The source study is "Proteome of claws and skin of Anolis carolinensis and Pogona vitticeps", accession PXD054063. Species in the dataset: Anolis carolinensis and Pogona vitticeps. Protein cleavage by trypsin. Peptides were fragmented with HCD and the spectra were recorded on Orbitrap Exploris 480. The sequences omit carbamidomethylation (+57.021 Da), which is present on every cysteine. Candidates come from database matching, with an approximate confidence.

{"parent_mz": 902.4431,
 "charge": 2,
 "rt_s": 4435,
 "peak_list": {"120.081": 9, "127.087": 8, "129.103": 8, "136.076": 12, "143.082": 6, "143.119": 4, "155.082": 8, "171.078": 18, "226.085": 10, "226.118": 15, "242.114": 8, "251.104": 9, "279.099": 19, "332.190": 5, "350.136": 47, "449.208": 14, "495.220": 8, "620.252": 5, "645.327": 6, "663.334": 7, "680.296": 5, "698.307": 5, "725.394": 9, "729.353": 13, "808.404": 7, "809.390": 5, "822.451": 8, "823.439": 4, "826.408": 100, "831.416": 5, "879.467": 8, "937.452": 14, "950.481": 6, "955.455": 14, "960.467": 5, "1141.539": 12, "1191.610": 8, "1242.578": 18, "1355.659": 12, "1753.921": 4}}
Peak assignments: 129.103 y1-H2O, 136.076 immonium Y, 251.104 a2, 279.099 b2, 332.190 y4, 350.136 b3, 449.208 b4, 495.220 internal PPAND, 645.327 b6-H2O, 663.334 b6, 729.353 y8, 808.404 y9-H2O, 809.390 y9-NH3, 826.408 y9, 831.416 b7-H2O, 937.452 y10-H2O, 955.455 y10, 1141.539 y11, 1242.578 y12, 1355.659 y13
Best match: DYAVLTWEPPANDGGAK [90%]
Mods: none | Elemental formula: C81H118N20O27 | Matched intensity: 69% | Protein: Titin (TTN, A0ABM5EUM0) | Protein positions: 26203-26219 | Organism: Pogona vitticeps | Precursor neutral mass: 1802.872 Da | Residues the ladder does not order: D1-Y2, P10-D13, G14-K17